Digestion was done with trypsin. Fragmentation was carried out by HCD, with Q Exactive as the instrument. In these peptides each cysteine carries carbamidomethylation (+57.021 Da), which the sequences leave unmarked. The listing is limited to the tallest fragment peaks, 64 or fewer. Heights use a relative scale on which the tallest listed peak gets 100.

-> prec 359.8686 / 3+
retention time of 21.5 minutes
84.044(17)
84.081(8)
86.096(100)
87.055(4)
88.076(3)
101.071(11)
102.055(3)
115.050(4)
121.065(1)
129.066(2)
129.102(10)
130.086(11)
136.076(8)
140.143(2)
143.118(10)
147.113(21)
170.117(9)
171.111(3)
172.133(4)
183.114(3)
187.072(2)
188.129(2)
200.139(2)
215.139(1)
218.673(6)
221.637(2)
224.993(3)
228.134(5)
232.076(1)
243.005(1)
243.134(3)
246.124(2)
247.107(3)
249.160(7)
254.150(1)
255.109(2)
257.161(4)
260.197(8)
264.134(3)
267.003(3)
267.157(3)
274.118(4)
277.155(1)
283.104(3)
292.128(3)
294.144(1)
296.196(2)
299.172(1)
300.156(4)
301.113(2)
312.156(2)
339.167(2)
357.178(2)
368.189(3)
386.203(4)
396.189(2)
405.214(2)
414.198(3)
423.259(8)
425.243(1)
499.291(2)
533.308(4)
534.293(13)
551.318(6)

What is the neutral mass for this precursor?
1076.584 Da. Working: subtract the proton mass 1.00728 from the m/z, then multiply by 3.

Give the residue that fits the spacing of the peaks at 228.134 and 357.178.
The gap amounts to 129.044; the matching residue is glutamate (E) at residue mass 129.043.

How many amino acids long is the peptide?
Residue count: 10.

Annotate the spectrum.
y1 +K (147.113), y2 +I (260.197), y3 +Y (423.259), y4 +Q (551.318), b2 +GG (115.050), b3 +L (228.134), b4 +E (357.178), b5 +G (414.198), y1-H2O (129.102), y1-NH3 (130.086), y4-H2O (533.308), y4-NH3 (534.293), b4-H2O (339.167), b5-H2O (396.189), a2 (87.055), a3 (200.139), a5 (386.203), int(GL-CO) (143.118), int(GL) (171.111), int(EG) (187.072), int(LE-CO) (215.139), int(LE) (243.134), int(YI-CO) (249.160), int(QY-CO) (264.134), int(YI) (277.155), int(QY) (292.128), int(GIQ) (299.172), int(GLE) (300.156), int(IQY) (405.214), Imm-E-H2O (84.044), Imm-K-NH3 (84.081), Imm-L/I (86.096), Imm-Q (101.071), Imm-E (102.055), Imm-Y (136.076)

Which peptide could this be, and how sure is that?
#1 GGLEGIQYIK [0.99]

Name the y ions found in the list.
y1, y2, y3 and y4.

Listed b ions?
b2, b3, b4 and b5.